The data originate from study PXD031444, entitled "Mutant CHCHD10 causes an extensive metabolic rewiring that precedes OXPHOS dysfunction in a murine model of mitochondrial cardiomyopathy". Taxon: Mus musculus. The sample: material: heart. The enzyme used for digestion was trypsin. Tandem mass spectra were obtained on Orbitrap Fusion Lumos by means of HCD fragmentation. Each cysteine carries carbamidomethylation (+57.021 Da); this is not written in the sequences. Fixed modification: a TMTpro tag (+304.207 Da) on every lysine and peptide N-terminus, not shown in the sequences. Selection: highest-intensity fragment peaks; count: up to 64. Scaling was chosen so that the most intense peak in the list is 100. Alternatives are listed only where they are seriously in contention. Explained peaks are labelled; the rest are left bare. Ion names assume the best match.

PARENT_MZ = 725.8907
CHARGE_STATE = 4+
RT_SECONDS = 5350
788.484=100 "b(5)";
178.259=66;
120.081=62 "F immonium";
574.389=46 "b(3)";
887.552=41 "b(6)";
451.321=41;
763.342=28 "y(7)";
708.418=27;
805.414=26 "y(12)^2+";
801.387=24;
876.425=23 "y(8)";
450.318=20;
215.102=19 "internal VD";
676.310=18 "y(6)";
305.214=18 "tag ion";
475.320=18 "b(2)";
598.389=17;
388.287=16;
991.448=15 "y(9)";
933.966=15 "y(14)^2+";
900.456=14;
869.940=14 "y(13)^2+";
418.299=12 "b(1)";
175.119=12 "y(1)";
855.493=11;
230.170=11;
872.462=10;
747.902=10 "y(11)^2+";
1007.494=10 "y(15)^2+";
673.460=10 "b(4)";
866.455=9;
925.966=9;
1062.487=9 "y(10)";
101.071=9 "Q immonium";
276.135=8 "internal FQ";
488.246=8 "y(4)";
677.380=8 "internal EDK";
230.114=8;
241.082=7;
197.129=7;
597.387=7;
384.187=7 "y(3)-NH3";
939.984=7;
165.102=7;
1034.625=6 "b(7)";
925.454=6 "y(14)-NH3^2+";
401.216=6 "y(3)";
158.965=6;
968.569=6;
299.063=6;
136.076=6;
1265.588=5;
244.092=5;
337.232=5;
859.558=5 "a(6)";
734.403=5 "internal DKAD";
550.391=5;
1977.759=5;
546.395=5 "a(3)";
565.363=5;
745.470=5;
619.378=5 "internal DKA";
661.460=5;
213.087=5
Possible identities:
1. LGVVDVFQEDKADLSGMSPER - 0.99
PTMs: only the fixed ones
Molecular formula: C114[13C]14H208N28[15N]4O41S
Monoisotopic mass: 2899.5247 Da
Intensity explained: 60%
Bond coverage: 18 of 20
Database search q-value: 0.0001
Source protein: Leukocyte elastase inhibitor (Serpinb9, O08797)
Location: 287-307
Observed mass: 2899.534 Da
Order taken from the database: G16-M17, P19-E20